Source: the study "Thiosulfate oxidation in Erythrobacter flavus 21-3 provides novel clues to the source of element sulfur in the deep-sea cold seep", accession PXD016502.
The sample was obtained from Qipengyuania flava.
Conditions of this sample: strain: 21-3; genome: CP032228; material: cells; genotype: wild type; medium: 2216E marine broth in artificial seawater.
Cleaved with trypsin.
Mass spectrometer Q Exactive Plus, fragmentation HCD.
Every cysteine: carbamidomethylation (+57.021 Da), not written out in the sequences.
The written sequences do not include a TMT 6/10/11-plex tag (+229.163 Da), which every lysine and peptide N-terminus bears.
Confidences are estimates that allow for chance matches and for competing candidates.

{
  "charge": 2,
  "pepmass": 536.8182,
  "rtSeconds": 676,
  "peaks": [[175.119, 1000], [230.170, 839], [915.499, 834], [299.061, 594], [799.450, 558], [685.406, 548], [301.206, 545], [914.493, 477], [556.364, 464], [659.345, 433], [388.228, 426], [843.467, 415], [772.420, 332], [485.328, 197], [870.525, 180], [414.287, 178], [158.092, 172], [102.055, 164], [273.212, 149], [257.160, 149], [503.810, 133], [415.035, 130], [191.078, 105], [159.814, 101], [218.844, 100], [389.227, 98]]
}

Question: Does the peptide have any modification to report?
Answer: Modifications to report: none.

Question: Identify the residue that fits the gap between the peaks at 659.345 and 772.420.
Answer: gap=113.075; residue=leucine or isoleucine (L/I); residue mass=113.084

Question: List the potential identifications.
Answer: AIAAENVR
How sure: confident

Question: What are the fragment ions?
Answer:
  175.119 y1
  388.228 y3
  659.345 y6
  772.420 y7
  301.206 b1
  414.287 b2
  485.328 b3
  556.364 b4
  685.406 b5
  799.450 b6
  158.092 y1-NH3
  257.160 y2-NH3
  273.212 a1
  102.055 imm E
  230.170 cleaved tag

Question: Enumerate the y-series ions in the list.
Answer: y1, y3, y6 and y7.

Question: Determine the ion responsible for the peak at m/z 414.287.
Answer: m/z 414.287 corresponds to b2, i.e. the first 2 residues (AI), charge 1+.

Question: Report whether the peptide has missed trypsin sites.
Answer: It has none.

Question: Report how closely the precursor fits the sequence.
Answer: -2.0 ppm, based on a calculated m/z of 536.8193.